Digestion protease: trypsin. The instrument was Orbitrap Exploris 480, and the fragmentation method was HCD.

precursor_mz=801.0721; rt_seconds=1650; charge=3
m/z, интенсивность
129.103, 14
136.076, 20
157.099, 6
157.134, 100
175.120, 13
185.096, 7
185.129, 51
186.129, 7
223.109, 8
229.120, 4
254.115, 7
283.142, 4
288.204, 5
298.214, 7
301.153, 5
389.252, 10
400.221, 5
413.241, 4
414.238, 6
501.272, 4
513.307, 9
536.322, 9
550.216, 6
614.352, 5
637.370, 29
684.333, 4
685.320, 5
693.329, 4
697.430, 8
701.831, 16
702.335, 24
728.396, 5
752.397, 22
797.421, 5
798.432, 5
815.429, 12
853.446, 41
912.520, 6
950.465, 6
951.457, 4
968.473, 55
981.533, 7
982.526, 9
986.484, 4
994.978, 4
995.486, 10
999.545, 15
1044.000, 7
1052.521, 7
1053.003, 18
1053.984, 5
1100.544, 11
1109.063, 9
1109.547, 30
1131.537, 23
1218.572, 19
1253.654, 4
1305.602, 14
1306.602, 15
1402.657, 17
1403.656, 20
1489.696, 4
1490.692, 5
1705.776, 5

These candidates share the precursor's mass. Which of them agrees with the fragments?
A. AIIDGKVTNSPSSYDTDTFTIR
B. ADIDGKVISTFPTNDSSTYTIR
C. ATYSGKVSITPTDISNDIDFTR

The peptide is AIIDGKVTNSPSSYDTDTFTIR (A). How many b and y ions does each candidate match? 21 for A, 3 for B and 1 for C.

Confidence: 99%
Peak identities: y1 = 175.12 | y2 = 288.20 | y3 = 389.25 | y4 = 536.32 | y5 = 637.37 | y6 = 752.40 | y7 = 853.45 | y8 = 968.47 | y9 = 1131.54 | y10 = 1218.57 | y11 = 1305.60 | y12 = 1402.66 | y12^2 = 701.83 | y13 = 1489.70 | y18^2 = 994.98 | b2 = 185.13 | b3 = 298.21 | b4 = 413.24 | b7 = 697.43 | b9 = 912.52 | b10 = 999.55 | y8-H2O = 950.47 | b10-H2O = 981.53 | b10-NH3 = 982.53 | b13-NH3 = 1253.65 | a2 = 157.13 | internal-ID = 229.12 | internal-DGK = 301.15 | internal-DGKV = 400.22 | internal-IDGK = 414.24 | internal-PSSYD = 550.22 | imm(Y) = 136.08 | y12^2 iso1 = 702.34 | y11 iso1 = 1306.60 | y12 iso1 = 1403.66 | y13 iso1 = 1490.69